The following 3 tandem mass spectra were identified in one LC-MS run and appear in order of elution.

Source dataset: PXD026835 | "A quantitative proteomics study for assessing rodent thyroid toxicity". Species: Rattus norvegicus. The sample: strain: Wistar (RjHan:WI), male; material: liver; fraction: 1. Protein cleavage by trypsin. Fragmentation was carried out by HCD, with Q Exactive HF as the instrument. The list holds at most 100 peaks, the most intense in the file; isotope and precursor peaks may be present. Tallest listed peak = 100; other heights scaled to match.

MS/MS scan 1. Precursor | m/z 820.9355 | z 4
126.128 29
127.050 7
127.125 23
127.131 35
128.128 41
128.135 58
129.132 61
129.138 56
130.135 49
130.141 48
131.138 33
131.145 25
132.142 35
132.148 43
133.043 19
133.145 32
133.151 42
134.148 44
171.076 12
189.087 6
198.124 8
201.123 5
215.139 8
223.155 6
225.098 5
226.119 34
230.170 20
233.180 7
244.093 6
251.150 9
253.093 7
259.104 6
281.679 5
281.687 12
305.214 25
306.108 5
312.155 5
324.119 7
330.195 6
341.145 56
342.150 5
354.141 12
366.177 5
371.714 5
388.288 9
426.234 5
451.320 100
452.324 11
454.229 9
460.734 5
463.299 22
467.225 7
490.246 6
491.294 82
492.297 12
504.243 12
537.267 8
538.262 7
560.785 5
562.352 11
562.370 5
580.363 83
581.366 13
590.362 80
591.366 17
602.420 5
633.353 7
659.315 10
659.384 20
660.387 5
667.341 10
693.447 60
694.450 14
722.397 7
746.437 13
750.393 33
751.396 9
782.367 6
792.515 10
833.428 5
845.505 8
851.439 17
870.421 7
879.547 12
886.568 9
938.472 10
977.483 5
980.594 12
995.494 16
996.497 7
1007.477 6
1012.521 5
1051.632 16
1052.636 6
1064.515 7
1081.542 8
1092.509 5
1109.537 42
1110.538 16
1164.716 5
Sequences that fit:
* (+304.21)-WVC(+57.02)TSGNPQDLTVTDHLATSVLEK(+304.21) selected as M+1, probability 0.99
Assignments: reporter at 126.128 | reporter at 127.125 | reporter at 127.131 | reporter at 128.128 | reporter at 128.135 | reporter at 129.132 | reporter at 129.138 | reporter at 130.135 | reporter at 130.141 | reporter at 131.138 | reporter at 131.145 | reporter at 132.142 | reporter at 132.148 | C(cam) immonium at 133.043 | reporter at 133.145 | reporter at 133.151 | reporter at 134.148 | internal TS-H2O at 171.076 | internal TS at 189.087 | internal PQ-CO at 198.124 | internal TV at 201.123 | internal LT at 215.139 | internal HL-CO at 223.155 | internal DH-CO at 225.098 | internal PQ at 226.119 | internal QD at 244.093 | internal HL at 251.150 | internal DH at 253.093 | internal SGN at 259.104 | y_2-H2O++ at 281.679 | whole tag at 305.214 | internal PQD at 341.145 | internal PQD isotope at 342.150 | internal TDH at 354.141 | internal DHL at 366.177 | y_1 at 451.320 | y_1 isotope at 452.324 | internal PQDL at 454.229 | a_1 at 463.299 | internal TDHL at 467.225 | b_1 at 491.294 | b_1 isotope at 492.297 | y_2-H2O at 562.352 | a_2 at 562.370 | y_2 at 580.363 | y_2 isotope at 581.366 | b_2 at 590.362 | b_2 isotope at 591.366 | y_3 at 693.447 | y_3 isotope at 694.450 | a_3 at 722.397 | b_3 at 750.393 | b_3 isotope at 751.396 | y_4 at 792.515 | b_4-H2O at 833.428 | b_4 at 851.439 | y_5 at 879.547 | b_5 at 938.472 | b_6-H2O at 977.483 | y_6 at 980.594 | b_6 at 995.494 | b_6 isotope at 996.497 | y_7 at 1051.632 | y_7 isotope at 1052.636 | a_7 at 1081.542 | b_7-NH3 at 1092.509 | b_7 at 1109.537 | b_7 isotope at 1110.538 | y_8 at 1164.716

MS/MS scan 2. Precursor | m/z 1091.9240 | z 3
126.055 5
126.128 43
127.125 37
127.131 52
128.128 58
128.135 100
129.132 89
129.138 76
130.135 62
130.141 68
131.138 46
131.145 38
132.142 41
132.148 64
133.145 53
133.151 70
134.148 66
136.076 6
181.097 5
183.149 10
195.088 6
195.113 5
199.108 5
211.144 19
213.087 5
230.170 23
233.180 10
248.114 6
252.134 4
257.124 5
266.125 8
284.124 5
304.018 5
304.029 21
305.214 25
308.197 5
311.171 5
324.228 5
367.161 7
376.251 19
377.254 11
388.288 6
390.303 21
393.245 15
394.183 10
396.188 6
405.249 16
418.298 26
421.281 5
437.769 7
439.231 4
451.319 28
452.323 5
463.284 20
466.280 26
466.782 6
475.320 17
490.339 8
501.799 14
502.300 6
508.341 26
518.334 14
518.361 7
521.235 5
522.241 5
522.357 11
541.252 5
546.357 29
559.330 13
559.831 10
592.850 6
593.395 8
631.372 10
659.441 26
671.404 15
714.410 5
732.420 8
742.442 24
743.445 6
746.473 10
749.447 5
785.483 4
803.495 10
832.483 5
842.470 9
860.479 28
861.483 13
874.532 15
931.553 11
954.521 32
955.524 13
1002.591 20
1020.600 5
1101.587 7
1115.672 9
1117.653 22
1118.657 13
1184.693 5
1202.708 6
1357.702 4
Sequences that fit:
* (+304.21)-LGALSGAGALSLATYGAHGAQFPDAYGK(+304.21) selected as M+1, probability 0.99
Assignments: reporter at 126.128 | reporter at 127.125 | reporter at 127.131 | reporter at 128.128 | reporter at 128.135 | reporter at 129.132 | reporter at 129.138 | reporter at 130.135 | reporter at 130.141 | reporter at 131.138 | reporter at 131.145 | reporter at 132.142 | reporter at 132.148 | reporter at 133.145 | reporter at 133.151 | reporter at 134.148 | Y immonium at 136.076 | internal GAQ at 257.124 | internal GAH at 266.125 | internal PDA at 284.124 | whole tag at 305.214 | a_1 at 390.303 | internal HGAQ at 394.183 | b_1 at 418.298 | y_1 at 451.319 | y_1 isotope at 452.323 | b_2 at 475.320 | y_2 at 508.341 | a_3 at 518.361 | b_3 at 546.357 | b_4 at 659.441 | y_3 at 671.404 | y_4 at 742.442 | y_4 isotope at 743.445 | b_5 at 746.473 | b_6-H2O at 785.483 | b_6 at 803.495 | b_7 at 874.532 | b_8 at 931.553 | y_6 at 954.521 | y_6 isotope at 955.524 | b_9 at 1002.591 | y_7 at 1101.587 | b_10 at 1115.672 | b_11-H2O at 1184.693 | b_11 at 1202.708 | y_10 at 1357.702

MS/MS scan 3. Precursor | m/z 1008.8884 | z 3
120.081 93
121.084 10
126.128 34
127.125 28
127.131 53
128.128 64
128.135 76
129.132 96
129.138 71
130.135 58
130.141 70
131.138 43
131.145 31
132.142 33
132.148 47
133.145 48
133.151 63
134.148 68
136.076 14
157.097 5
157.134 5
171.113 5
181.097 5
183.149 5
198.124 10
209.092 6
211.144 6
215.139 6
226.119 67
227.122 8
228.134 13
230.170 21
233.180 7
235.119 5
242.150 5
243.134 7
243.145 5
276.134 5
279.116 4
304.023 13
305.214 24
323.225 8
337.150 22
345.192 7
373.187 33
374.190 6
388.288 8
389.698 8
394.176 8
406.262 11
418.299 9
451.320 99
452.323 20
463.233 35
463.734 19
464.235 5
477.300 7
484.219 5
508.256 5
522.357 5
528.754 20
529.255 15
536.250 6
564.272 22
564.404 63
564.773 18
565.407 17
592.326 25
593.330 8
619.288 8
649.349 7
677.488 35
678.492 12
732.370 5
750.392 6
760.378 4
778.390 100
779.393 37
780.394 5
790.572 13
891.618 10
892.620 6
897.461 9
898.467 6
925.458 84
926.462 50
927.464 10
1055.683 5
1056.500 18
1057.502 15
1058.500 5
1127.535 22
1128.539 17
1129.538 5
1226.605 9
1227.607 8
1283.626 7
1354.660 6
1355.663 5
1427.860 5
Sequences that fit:
* (+304.21)-TADGEFMAVGAIEPQFYTLLLK(+304.21) selected as M+2, probability 0.99
Assignments: F immonium at 120.081 | F immonium isotope at 121.084 | reporter at 126.128 | reporter at 127.125 | reporter at 127.131 | reporter at 128.128 | reporter at 128.135 | reporter at 129.132 | reporter at 129.138 | reporter at 130.135 | reporter at 130.141 | reporter at 131.138 | reporter at 131.145 | reporter at 132.142 | reporter at 132.148 | reporter at 133.145 | reporter at 133.151 | reporter at 134.148 | Y immonium at 136.076 | internal VG at 157.097 | internal AV at 171.113 | internal PQ-CO at 198.124 | internal TL at 215.139 | internal PQ at 226.119 | internal PQ isotope at 227.122 | internal AVG at 228.134 | internal GAI at 242.150 | internal IE at 243.134 | internal QF at 276.134 | internal FM at 279.116 | whole tag at 305.214 | internal PQF at 373.187 | internal PQF isotope at 374.190 | b_1 at 406.262 | y_1 at 451.320 | y_1 isotope at 452.323 | b_2 at 477.300 | internal PQFY at 536.250 | y_2 at 564.404 | y_2 isotope at 565.407 | b_3 at 592.326 | b_3 isotope at 593.330 | b_4 at 649.349 | y_3 at 677.488 | y_3 isotope at 678.492 | a_5 at 750.392 | b_5-H2O at 760.378 | b_5 at 778.390 | b_5 isotope at 779.393 | b_5 2nd isotope at 780.394 | y_4 at 790.572 | y_5 at 891.618 | y_5 isotope at 892.620 | a_6 at 897.461 | a_6 isotope at 898.467 | b_6 at 925.458 | b_6 isotope at 926.462 | b_6 2nd isotope at 927.464 | b_7 at 1056.500 | b_7 isotope at 1057.502 | b_7 2nd isotope at 1058.500 | b_8 at 1127.535 | b_8 isotope at 1128.539 | b_8 2nd isotope at 1129.538 | b_9 at 1226.605 | b_9 isotope at 1227.607 | b_10 at 1283.626 | b_11 at 1354.660 | b_11 isotope at 1355.663